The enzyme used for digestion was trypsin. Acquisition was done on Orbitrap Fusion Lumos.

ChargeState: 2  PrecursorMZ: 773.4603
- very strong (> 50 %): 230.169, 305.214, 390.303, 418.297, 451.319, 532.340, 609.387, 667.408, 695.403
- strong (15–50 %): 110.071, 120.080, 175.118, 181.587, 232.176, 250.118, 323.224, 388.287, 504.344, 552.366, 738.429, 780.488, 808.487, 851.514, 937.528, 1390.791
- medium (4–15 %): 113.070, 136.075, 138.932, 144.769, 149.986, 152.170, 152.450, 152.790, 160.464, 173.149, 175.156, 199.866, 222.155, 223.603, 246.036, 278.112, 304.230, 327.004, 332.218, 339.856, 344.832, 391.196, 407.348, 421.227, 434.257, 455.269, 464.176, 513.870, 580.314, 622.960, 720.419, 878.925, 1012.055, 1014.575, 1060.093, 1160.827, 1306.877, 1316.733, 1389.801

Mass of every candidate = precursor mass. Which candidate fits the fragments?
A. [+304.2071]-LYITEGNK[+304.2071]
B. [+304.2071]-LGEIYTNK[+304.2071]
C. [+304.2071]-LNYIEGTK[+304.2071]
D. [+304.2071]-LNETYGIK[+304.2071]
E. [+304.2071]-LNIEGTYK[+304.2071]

Answer: C
Series b and y, matched ions: 2 for A, 2 for B, 11 for C, 4 for D and 4 for E.

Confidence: secure
Identified fragments: 136.075 -> imm Y; 250.118 -> internal NY-CO; 278.112 -> internal NY; 305.214 -> cleaved tag; 390.303 -> a1; 391.196 -> internal NYI; 418.297 -> b1; 451.319 -> y1; 504.344 -> a2; 532.340 -> b2; 552.366 -> y2; 609.387 -> y3; 667.408 -> a3; 695.403 -> b3; 720.419 -> y4-H2O; 738.429 -> y4; 780.488 -> a4; 808.487 -> b4; 851.514 -> y5; 937.528 -> b5; 1014.575 -> y6